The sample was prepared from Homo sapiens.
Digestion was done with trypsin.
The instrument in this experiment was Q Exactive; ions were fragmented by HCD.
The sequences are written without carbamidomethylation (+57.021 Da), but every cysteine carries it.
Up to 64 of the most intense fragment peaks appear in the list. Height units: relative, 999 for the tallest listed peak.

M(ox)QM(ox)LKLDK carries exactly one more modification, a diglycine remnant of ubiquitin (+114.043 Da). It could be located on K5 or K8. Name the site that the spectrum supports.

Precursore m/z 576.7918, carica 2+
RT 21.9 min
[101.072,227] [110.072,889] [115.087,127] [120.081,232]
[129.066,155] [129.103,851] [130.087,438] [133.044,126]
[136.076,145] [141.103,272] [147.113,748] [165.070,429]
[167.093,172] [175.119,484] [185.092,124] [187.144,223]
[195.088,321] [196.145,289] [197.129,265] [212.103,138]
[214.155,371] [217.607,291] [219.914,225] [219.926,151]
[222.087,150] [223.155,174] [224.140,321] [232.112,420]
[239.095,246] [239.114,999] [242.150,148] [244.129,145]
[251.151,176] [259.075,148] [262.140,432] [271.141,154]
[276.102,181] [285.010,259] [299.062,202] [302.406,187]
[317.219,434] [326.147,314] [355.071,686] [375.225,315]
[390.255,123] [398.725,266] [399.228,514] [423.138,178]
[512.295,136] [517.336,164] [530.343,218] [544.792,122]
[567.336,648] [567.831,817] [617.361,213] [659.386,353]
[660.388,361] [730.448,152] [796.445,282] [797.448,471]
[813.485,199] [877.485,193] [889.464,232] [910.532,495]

Checked against y1 at 147.113, y2 at 262.140 and y3 at 375.225: K5 fits, no fit for K8. K5 bears the modification, and the peptide is M(ox)QM(ox)LK(gg)LDK.

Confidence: 99%
Fragment ions:
- 101.072: imm(Q)
- 129.103: y1-18
- 130.087: y1-17
- 147.113: y1
- 212.103: b2-64
- 244.129: y2-18
- 259.075: b2-17
- 262.140: y2
- 276.102: b2
- 375.225: y3
- 423.138: b3
- 544.792: precursor-64^2+
- 617.361: y4
- 730.448: y5
- 813.485: y6-64
- 877.485: y6